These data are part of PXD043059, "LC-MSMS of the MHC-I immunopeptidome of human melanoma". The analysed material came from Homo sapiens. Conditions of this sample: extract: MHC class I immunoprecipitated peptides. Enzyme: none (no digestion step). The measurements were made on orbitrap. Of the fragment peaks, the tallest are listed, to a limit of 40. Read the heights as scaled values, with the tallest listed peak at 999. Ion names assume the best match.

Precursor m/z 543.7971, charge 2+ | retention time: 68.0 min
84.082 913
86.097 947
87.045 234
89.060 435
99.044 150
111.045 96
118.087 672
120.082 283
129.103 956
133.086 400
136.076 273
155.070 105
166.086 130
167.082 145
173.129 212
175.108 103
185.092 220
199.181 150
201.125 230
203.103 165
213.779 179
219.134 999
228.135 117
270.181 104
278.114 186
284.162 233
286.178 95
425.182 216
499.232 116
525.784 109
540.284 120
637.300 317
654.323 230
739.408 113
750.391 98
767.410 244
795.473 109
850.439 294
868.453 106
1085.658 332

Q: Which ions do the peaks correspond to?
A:
- immonium K-NH3, 84.082
- immonium L/I, 86.097
- y_1, 118.087
- immonium F, 120.082
- immonium Y, 136.076
- int. TT-CO, 175.108
- int. TT-H2O, 185.092
- y_2-H2O, 201.125
- int. TT, 203.103
- y_2, 219.134
- int. NL, 228.135
- int. YN, 278.114
- int. FYN, 425.182
- b_4, 540.284
- b_5-NH3, 637.300
- b_5, 654.323
- b_6-NH3, 750.391
- b_6, 767.410
- b_7-H2O, 850.439
- b_7, 868.453

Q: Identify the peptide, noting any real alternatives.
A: KTFYNLTTV, 99%

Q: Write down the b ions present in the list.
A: b4, b5, b6 and b7.

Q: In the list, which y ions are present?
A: y1 and y2.

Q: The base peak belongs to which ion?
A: That peak, m/z 219.134, is y_2: the last 2 residues (TV), charge 1+.

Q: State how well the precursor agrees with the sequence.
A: Error in ppm: +3.6 (calculated m/z 543.7951).